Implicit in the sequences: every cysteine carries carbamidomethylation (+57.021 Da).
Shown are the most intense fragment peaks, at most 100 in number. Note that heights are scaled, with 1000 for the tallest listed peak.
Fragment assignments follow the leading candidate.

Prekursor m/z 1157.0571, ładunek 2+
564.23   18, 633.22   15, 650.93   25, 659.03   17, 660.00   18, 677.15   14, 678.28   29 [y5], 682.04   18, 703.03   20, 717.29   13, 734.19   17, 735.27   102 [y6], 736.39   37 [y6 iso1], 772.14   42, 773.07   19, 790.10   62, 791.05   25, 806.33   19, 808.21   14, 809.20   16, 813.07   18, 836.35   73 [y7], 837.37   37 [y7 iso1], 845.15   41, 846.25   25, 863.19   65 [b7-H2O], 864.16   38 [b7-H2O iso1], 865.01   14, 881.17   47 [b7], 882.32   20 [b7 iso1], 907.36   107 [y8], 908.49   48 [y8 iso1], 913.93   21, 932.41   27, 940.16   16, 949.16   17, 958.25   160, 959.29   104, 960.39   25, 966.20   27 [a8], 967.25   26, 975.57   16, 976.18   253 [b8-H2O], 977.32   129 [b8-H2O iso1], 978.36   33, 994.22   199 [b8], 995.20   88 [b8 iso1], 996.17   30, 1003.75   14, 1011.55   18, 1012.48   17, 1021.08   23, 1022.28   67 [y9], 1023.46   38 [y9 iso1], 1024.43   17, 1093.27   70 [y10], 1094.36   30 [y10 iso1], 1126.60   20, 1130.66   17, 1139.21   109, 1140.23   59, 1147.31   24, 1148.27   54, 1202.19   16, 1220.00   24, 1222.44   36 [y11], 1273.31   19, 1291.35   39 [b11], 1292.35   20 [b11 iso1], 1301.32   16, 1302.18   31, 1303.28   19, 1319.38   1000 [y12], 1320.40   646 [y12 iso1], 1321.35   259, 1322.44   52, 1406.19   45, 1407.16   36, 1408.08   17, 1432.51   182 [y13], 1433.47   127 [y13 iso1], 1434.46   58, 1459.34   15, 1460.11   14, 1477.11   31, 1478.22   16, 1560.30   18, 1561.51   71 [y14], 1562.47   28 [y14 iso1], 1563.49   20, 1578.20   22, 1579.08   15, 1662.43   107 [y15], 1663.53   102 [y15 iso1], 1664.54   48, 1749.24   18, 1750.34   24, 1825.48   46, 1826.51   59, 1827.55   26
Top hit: WSTLYTELPEADATGNFELR
Probability: 0.99
Modified residues: none
Molecular formula: C104H153N25O35
Matched intensity: 63%
Cleavages seen: 11 of 19
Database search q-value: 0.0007
Observed mass: 2312.100 Da
Order not shown by the fragments: W1-Y5, N16-R20

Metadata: The enzyme used for digestion was trypsin. Instrument = LTQ Orbitrap. Fragment masses are of low resolution, good to about 0.5 m/z.